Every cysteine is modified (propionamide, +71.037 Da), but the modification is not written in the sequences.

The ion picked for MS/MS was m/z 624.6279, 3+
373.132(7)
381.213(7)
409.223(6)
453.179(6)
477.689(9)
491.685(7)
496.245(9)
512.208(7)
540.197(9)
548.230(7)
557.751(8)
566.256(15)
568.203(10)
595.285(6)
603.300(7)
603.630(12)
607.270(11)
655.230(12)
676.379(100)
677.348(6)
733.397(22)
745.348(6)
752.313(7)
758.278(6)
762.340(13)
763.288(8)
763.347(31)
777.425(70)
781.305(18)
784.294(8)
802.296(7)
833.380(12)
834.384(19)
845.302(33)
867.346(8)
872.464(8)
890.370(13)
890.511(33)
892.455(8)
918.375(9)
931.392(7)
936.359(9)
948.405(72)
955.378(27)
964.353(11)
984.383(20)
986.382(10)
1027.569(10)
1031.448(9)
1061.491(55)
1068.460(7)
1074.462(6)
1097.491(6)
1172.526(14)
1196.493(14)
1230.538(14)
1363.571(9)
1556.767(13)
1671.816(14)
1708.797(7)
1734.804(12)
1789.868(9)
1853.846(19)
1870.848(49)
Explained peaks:
409.223 y3 +YAR
676.379 y6 +PAV
777.425 y7 +T
890.511 y8 +L
1027.569 y9 +H
1734.804 y15
540.197 b4
758.278 b6 +M(+15.99)A
845.302 b7 +S
491.685 b8++ +H
548.230 b9++ +L
1196.493 b10 +T
745.348 y13-NH3++
1556.767 y14-CH4SO
781.305 b7-CH4SO
964.353 b8-H2O
1031.448 b9-CH4SO
Peptide call: HNNCM(+15.99)ASHLTPAVYAR (99%)
Chemical formula: C78H122N26O24S2
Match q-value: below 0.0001
Source protein: Creatine kinase U-type, mitochondrial (CKMT1A, P12532)
Protein positions: 59-74
Neutral mass: 1870.862 Da

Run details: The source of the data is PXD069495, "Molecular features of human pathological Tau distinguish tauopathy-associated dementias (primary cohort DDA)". The sample is from Homo sapiens. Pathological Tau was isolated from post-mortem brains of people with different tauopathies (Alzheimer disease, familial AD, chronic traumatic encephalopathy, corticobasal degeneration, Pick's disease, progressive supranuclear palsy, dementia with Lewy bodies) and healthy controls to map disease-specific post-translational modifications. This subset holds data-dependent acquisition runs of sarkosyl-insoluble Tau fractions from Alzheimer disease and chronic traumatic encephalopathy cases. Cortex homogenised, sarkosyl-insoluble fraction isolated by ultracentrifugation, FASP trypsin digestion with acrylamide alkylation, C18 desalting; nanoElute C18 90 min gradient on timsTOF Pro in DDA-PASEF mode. Sample details: material: cerebral cortex; clinical group: Alzheimer disease; extract: sarkosyl-insoluble fraction. Digestion of the proteins employed trypsin. The spectra were recorded on timsTOF Pro.